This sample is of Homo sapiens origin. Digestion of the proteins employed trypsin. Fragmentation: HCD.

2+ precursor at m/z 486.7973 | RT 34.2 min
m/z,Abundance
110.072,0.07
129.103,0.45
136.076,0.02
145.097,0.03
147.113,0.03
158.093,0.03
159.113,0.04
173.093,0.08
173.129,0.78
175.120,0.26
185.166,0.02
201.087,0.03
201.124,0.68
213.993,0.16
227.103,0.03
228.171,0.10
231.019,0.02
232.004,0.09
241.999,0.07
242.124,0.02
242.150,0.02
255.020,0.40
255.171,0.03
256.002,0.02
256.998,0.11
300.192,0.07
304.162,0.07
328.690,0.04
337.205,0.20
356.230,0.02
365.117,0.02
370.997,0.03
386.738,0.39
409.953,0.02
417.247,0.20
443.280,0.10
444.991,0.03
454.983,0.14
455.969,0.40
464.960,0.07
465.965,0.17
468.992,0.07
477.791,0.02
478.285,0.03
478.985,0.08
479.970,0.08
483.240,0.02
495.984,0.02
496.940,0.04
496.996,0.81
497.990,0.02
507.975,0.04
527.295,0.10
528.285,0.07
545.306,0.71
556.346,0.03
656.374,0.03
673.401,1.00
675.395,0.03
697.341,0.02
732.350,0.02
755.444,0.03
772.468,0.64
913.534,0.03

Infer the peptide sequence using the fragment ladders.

In neutral form, the 2+ precursor at m/z 486.7973 has a mass of 971.580 Da.

y ladder from the C-terminus, baseline water + proton = 19.018:
y1 175.120: +156.102 = R
y2 304.162: +129.042 = E
y3 417.247: +113.085 = L/I
y4 545.306: +128.059 = Q
y5 673.401: +128.095 = K
y6 772.468: +99.067 = V
Step from the final y ion to the whole peptide (MH+): 200.12 = a gap that could be L/I + S, or T + V

The b series is read from the N-terminus and starts from a proton (1.007):
b2 201.124: +200.117 = a gap that could be L/I + S, or T + V
b3 300.192: +99.068 = V
b5 556.346: +256.154 = a gap that could be K + Q
End of the b ladder to MH+ - H2O: 398.23 = a stretch of undetermined residues

That gives (200.117 Da)VKQLER; these steps do not settle the rest. Leu and Ile weigh the same, so both are written L.

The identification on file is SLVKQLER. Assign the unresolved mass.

200.117: SL, 200.116 by calculation
The peptide's calculated mass is 971.576 Da.

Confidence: 99%
Interpreted peaks:
m/z 175.12: y1+ +R
m/z 304.16: y2+ +E
m/z 417.25: y3+ +L
m/z 545.31: y4+ +Q
m/z 673.40: y5+ +K
m/z 337.21: y5++
m/z 772.47: y6+ +V
m/z 386.74: y6++
m/z 443.28: y7++ +L
m/z 201.12: b2+ +SL
m/z 300.19: b3+ +V
m/z 556.35: b5+ +KQ
m/z 158.09: y1-NH3+
m/z 527.30: y4-H2O+
m/z 656.37: y5-NH3+
m/z 328.69: y5-NH3++
m/z 755.44: y6-NH3+
m/z 173.13: a2+
m/z 477.79: parent-H2O++
m/z 478.29: parent-NH3++
m/z 228.17: int. VK
m/z 242.15: int. QL
m/z 356.23: int. VKQ